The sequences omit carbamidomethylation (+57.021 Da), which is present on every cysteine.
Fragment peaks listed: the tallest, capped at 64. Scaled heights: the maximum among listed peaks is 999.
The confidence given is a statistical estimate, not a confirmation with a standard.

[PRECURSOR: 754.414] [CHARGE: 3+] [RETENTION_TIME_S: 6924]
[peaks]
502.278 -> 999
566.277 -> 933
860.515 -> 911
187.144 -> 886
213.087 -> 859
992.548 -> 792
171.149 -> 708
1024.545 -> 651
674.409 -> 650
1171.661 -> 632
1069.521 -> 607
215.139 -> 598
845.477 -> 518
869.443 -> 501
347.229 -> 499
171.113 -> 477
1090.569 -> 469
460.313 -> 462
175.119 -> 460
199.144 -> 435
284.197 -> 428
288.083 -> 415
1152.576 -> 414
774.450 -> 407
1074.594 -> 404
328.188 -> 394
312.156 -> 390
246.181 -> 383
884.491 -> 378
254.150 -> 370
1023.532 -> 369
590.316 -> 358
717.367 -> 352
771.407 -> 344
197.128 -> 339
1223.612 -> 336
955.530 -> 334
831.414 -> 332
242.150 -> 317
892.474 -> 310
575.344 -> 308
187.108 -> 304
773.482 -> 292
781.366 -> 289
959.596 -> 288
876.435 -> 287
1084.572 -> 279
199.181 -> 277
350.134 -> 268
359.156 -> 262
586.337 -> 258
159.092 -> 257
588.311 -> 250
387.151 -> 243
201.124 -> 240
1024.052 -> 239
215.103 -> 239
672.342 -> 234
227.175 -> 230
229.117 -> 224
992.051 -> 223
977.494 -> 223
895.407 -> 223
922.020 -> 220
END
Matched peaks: 246.18 (y2 +VK), 347.23 (y3 +T), 460.31 (y4 +L), 575.34 (y5 +D), 674.41 (y6 +V), 773.48 (y7 +V), 860.52 (y8 +S), 1074.59 (y10 +DV), 1171.66 (y11 +P), 586.34 (y11++), 922.02 (y17++), 1024.05 (y19++ +GM[+15.9949]), 215.14 (b2 +LT), 892.47 (b8), 1090.57 (b10 +PT), 992.05 (y19-CH4SO++), 197.13 (b2-H2O), 254.15 (b3-H2O), 187.14 (a2), 312.16 (internal PDV), 328.19 (internal VDL)
Putative peptide: LTGM[+15.9949]AFRVPTPDVSVVDLTVK
Probability: 99%
Molecular formula: C101H169N25O31S
Cleavages seen: 12 of 20
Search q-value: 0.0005
Neutral mass: 2260.220 Da
Residues whose order the peaks leave open: L1-T2, G3-M4, A5-V8, P9-T10, D12-V13, V20-K21

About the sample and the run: Protease: trypsin. The instrument in this experiment was Q Exactive.